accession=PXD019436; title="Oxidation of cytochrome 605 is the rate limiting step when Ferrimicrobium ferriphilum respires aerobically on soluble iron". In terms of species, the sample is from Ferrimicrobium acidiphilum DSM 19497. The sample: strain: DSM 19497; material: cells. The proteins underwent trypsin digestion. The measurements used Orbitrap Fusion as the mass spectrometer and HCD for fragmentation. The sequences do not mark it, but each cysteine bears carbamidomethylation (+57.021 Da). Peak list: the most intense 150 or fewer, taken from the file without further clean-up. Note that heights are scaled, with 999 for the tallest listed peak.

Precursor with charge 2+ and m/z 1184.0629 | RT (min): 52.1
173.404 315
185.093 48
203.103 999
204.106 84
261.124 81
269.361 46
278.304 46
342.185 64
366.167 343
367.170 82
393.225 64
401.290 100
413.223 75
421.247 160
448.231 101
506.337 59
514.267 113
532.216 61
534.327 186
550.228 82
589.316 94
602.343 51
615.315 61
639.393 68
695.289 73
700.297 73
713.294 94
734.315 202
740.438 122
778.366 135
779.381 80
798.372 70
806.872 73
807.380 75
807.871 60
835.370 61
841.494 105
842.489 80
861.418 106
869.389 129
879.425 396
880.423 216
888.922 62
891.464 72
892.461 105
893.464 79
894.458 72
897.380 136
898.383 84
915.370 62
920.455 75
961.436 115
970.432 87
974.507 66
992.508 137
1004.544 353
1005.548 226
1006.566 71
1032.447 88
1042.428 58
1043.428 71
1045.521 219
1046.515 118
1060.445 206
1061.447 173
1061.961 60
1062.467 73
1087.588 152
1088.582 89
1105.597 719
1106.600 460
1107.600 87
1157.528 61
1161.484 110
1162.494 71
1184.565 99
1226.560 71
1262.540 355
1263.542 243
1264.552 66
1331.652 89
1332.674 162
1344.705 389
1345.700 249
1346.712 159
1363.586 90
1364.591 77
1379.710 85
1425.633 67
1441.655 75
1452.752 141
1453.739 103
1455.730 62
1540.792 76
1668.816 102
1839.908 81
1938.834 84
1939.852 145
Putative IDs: {"LLPPFATTYTPSYSGAGGGYYPS": 0.90}
Mods: none; Chemical formula: C112H155N23O34; Calculated mass: 2366.1107 Da; Error: +0.2 ppm; Explained intensity: 45%; Backbone bonds with an ion: 9 of 22; Protein: cytochrome-c oxidase (ctaC2, A0A0D8FR91); Taxon: Ferrimicrobium acidiphilum; Observed mass: 2366.111 Da; Order not shown by the fragments: L1-A6, P11-Y13, S14-A16, G17-Y20, P22-S23
Ion assignments: y2 203.103, b10 1105.597, b10 iso1 1106.600, y13 1262.540, b9 1004.544, y3 366.167, y13 iso1 1263.542, b9 iso1 1005.548, y11-H2O 1060.445, y11-H2O iso1 1061.447, b10-H2O 1087.588, b13 1452.752, y10-H2O 897.380, b7 740.438, internal-PPFAT 514.267, b8 841.494, y14 1363.586, b10-H2O iso1 1088.582, b10 iso2 1107.600, y2 iso1 204.106, y10-H2O iso1 898.383, y3 iso1 367.170, y14 iso1 1364.591, internal-PPFA 413.223, y7 700.297, b6 639.393, y13 iso2 1264.552, internal-PPF 342.185, internal-PPFATT 615.315, y2-H2O 185.093